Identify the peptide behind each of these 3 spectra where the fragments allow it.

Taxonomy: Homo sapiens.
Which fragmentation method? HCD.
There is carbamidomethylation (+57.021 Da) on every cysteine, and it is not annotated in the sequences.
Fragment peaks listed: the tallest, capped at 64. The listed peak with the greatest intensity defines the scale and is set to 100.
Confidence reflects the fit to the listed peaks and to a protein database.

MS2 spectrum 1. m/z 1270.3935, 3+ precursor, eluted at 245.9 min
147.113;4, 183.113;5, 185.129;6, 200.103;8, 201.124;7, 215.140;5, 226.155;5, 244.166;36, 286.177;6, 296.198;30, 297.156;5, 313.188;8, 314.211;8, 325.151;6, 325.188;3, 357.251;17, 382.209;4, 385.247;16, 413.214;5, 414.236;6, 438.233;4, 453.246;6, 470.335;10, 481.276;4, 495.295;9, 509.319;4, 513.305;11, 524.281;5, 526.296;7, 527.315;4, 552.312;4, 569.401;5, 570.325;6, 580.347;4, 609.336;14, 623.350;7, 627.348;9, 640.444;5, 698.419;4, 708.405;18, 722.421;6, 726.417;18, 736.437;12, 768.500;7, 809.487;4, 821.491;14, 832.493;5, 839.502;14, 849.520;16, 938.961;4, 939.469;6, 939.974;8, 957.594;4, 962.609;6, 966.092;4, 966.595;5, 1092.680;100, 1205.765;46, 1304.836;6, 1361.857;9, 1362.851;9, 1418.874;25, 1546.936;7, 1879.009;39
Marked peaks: 1092.680 is y_10, 1205.765 is y_11, 244.166 is y_2, 1418.874 is y_14, 357.251 is y_3, 385.247 is int. VTIA, 470.335 is y_4, 1362.851 is y_13+i, 1361.857 is y_13, 313.188 is int. IAQ, 200.103 is int. AQ, 623.350 is int. PNIQAV, 768.500 is y_7, 201.124 is int. VT, 1546.936 is y_15, 1304.836 is y_12, 286.177 is int. TIA, 453.246 is int. PNIQ, 185.129 is int. LA, 414.236 is int. TIAQ, 226.155 is y_2-H2O, 966.595 is y_19^2+i, 569.401 is y_5, 524.281 is int. PNIQA, 640.444 is y_6, 183.113 is int. VT-H2O, 215.140 is int. TI, 966.092 is y_19^2, 147.113 is y_1, 809.487 is y_16^2, 325.188 is int. LPN
Sequence: [Carbamyl]-QLAIRNDEELNKLLGKVTIAQGGVLPNIQAVLLPK
P(correct): 75%
Alternative assignments: QLAIRNDEELNKLLGK[Carbamyl]VTIAQGGVLPNIQAVLLPK (10%); QLAIRNDEELNK[Carbamyl]LLGKVTIAQGGVLPNIQAVLLPK (5%)

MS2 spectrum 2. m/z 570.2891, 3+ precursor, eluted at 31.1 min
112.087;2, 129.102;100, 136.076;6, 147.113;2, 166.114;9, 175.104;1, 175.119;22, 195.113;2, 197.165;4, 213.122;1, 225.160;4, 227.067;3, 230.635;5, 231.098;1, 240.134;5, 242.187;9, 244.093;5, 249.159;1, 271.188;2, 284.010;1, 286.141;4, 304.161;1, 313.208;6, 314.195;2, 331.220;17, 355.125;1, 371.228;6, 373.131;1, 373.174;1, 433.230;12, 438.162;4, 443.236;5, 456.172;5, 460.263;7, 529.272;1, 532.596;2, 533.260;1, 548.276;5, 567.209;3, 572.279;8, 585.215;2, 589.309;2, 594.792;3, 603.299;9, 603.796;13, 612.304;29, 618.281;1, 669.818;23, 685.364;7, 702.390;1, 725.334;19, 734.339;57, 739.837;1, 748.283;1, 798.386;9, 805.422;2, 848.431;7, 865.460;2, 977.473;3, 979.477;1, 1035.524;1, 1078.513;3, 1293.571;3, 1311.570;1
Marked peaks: 734.339 is y_11^2, 612.304 is y_9^2, 669.818 is y_10^2, 175.119 is y_1, 725.334 is y_11-H2O^2, 331.220 is y_2, 603.796 is y_9-NH3^2, 433.230 is y_6^2, 242.187 is b_2, 603.299 is y_9-H2O^2, 166.114 is y_2^2, 798.386 is y_12^2, 572.279 is y_4-NH3, 460.263 is y_3, 685.364 is y_5-NH3, 848.431 is y_6-NH3, 136.076 is immonium Y, 313.208 is y_2-H2O, 371.228 is b_3, 548.276 is y_8^2, 443.236 is y_3-NH3, 230.635 is y_3^2, 244.093 is int. DQ, 225.160 is b_2-NH3, 1078.513 is y_8-NH3, 977.473 is y_7-NH3, 865.460 is y_6, 314.195 is y_2-NH3, 112.087 is immonium R-NH3, 532.596 is y_12^3, 589.309 is y_4, 373.174 is int. KED, 702.390 is y_5, 231.098 is int. TE
Sequence: LKEDQTEYLEERR
P(correct): 99%
Alternative assignments: none
Mods: none; Bonds covered: 11 of 12

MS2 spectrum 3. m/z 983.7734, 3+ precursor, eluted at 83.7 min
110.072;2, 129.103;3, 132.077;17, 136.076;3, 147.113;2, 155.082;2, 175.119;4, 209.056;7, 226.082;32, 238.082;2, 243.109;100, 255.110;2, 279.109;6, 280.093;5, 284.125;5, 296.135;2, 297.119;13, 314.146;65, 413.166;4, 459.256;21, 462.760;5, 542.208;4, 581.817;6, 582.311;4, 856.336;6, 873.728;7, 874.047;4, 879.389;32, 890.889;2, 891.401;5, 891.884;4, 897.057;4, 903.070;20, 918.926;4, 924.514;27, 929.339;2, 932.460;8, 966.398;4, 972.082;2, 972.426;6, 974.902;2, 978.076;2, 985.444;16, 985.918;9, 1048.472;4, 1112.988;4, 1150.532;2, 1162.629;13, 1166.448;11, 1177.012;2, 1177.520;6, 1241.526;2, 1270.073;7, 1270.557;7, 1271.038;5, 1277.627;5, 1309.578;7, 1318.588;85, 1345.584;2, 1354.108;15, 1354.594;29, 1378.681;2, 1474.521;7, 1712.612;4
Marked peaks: 243.109 is b_2, 1318.588 is y_24^2, 314.146 is b_3, 879.389 is y_24^3, 226.082 is b_2-NH3, 924.514 is y_9, 459.256 is y_4, 903.070 is y_25^3, 1354.108 is y_25^2, 297.119 is b_3-NH3, 1162.629 is y_11, 1270.073 is y_23^2, 1309.578 is y_24-H2O^2, 581.817 is y_11^2, 462.760 is y_9^2, 1277.627 is y_12, 284.125 is int. PGE, 918.926 is y_17^2, 413.166 is int. PGEE, 542.208 is int. PGEEE, 966.398 is b_9-H2O, 129.103 is y_1-H2O, 155.082 is int. PG, 296.135 is b_3-H2O, 978.076 is prec-NH3^3, 1241.526 is y_22^2, 1177.012 is y_21^2, 110.072 is immonium H, 147.113 is y_1, 1378.681 is y_13, 1345.584 is y_25-NH3^2
Sequence: NQAPGEEEEEEEEATN[Deamidated]THPPASLPSQK
P(correct): 90%
Alternative assignments: none
Mods: deamidation on N16; Bonds covered: 12 of 26